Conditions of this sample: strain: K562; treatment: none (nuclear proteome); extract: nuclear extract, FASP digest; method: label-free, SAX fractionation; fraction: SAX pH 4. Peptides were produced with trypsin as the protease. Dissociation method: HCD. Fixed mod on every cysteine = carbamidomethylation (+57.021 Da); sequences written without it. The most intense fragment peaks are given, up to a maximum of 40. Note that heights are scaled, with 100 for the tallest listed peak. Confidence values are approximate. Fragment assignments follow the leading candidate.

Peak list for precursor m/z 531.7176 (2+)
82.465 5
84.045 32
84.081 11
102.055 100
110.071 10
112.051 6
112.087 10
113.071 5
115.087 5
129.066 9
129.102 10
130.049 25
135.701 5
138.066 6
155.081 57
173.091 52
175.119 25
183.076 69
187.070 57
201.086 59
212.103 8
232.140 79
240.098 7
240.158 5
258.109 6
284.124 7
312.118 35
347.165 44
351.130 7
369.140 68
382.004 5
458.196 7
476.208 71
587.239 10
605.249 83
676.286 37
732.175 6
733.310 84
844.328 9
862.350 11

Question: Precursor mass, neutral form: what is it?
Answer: The value is 1061.421 Da, the product of (m/z − 1.00728) and 2.

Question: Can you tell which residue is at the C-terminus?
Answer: It is arginine (R).

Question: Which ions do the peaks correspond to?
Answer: 175.119 = y1+ | 232.140 = y2+ | 347.165 = y3+ | 476.208 = y4+ | 605.249 = y5+ | 676.286 = y6+ | 733.310 = y7+ | 862.350 = y8+ | 201.086 = b2+ | 458.196 = y4-H2O+ | 183.076 = b2-H2O+ | 312.118 = b3-H2O+ | 369.140 = b4-H2O+ | 102.055 = a1+ | 173.091 = a2+ | 129.066 = GA internal | 187.070 = EG internal | 240.098 = AEG-H2O internal | 258.109 = AEG internal | 84.045 = imm(E-H2O) | 112.087 = imm(R-NH3)

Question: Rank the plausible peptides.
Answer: EAEGAEEDGR 0.99

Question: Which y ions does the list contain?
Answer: y1, y2, y3, y4, y5, y6, y7 and y8.